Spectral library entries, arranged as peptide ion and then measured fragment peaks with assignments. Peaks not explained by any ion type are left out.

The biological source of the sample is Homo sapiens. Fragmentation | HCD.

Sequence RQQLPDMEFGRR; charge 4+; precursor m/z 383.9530
{112.088, 4%} [imm(R-NH3)]
{120.082, 3%} [imm(F)]
{157.110, 3%} [y1-H2O]
{175.120, 11%} [y1]
{185.093, 5%} [PD-CO internal]
{198.605, 2%} [b3-NH3++]
{207.118, 10%} [b3++]
{213.089, 10%} [PD internal]
{261.092, 2%} [ME internal]
{285.169, 20%} [b2]
{336.499, 7%} [y8+++]
{344.130, 2%} [PDM internal]
{371.217, 2%} [y3-NH3]
{396.203, 4%} [b3-NH3]
{398.203, 56%} [y6++]
{413.229, 80%} [b3]
{455.717, 19%} [y7++]
{473.173, 2%} [PDME internal]
{495.238, 3%} [y8-H2O++]
{495.731, 7%} [y8-NH3++]
{498.320, 9%} [a4]
{504.244, 100%} [y8++]
{518.286, 6%} [y4-NH3]
{526.315, 6%} [b4]
{535.315, 4%} [y4]
{560.786, 2%} [y9++]
{647.331, 4%} [y5-NH3]
{664.359, 2%} [y5]
{778.372, 4%} [y6-NH3]
{893.404, 6%} [y7-NH3]
Estimated confidence: 99%

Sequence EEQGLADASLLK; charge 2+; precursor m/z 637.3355
{147.113, 16%} [y1]
{173.128, 9%} [SL-CO internal]
{187.071, 14%} [AD internal]
{201.123, 9%} [SL internal]
{231.097, 20%} [a2]
{241.081, 28%} [b2-H2O]
{258.108, 10%} [EQ internal]
{259.091, 11%} [b2]
{260.196, 14%} [y2]
{300.154, 9%} [LAD internal]
{369.139, 34%} [b3-H2O]
{426.161, 47%} [b4-H2O]
{460.312, 13%} [y4]
{499.288, 24%} [y10-H2O++]
{531.352, 26%} [y5]
{539.244, 9%} [b5-H2O]
{646.377, 45%} [y6]
{717.413, 100%} [y7]
{830.501, 19%} [y8]
{887.518, 71%} [y9]
{1015.579, 14%} [y10]
Estimated confidence: 99%

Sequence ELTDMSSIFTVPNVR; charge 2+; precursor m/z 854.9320
{120.081, 3%} [imm(F)]
{175.119, 5%} [y1]
{197.128, 2%} [VP internal]
{215.139, 15%} [a2]
{217.081, 7%} [TD internal]
{225.124, 4%} [b2-H2O]
{243.133, 6%} [b2]
{326.170, 8%} [b3-H2O]
{348.121, 2%} [TDM internal]
{441.196, 17%} [b4-H2O]
{459.208, 6%} [b4]
{468.257, 10%} [y4-NH3]
{485.282, 100%} [y4]
{572.239, 9%} [b5-H2O]
{584.351, 21%} [y5]
{590.247, 5%} [b5]
{659.273, 3%} [b6-H2O]
{685.398, 34%} [y6]
{746.306, 7%} [b7-H2O]
{764.307, 2%} [b7]
{832.466, 80%} [y7]
{859.382, 3%} [b8-H2O]
{945.550, 23%} [y8]
{1032.584, 31%} [y9]
{1119.615, 48%} [y10]
{1250.654, 12%} [y11]
{1365.675, 12%} [y12]
{1466.723, 7%} [y13]
Estimated confidence: 99%

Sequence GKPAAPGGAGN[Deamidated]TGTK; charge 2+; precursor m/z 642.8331
{129.102, 69%} [y1-H2O]
{130.086, 7%} [y1-NH3]
{147.113, 14%} [y1]
{169.097, 55%} [b2-NH3]
{186.123, 28%} [b2]
{240.134, 66%} [PAA internal]
{406.229, 39%} [y4]
{408.225, 14%} [b5-NH3]
{425.252, 14%} [b5]
{430.709, 18%} [y10++]
{455.185, 13%} [PGGAGN[Deamidated] internal]
{466.224, 13%} [y11++]
{550.272, 28%} [y13++]
{578.277, 7%} [y6]
{763.352, 13%} [y9]
{842.395, 12%} [y10-H2O]
{860.409, 100%} [y10]
{931.446, 14%} [y11]
{1002.478, 7%} [y12]
{1099.535, 19%} [y13]
Estimated confidence: 99%

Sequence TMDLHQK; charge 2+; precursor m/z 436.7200
{110.072, 86%} [imm(H)]
{129.103, 22%} [y1-H2O]
{205.101, 21%} [a2]
{257.161, 25%} [y2-H2O]
{258.144, 31%} [y2-NH3]
{263.162, 47%} [y4++]
{275.172, 26%} [y2]
{348.124, 16%} [b3]
{366.176, 27%} [DLH internal]
{412.232, 64%} [y3]
{525.316, 50%} [y4]
{640.342, 100%} [y5]
{771.381, 62%} [y6]
{872.431, 76%} [p]
Estimated confidence: 99%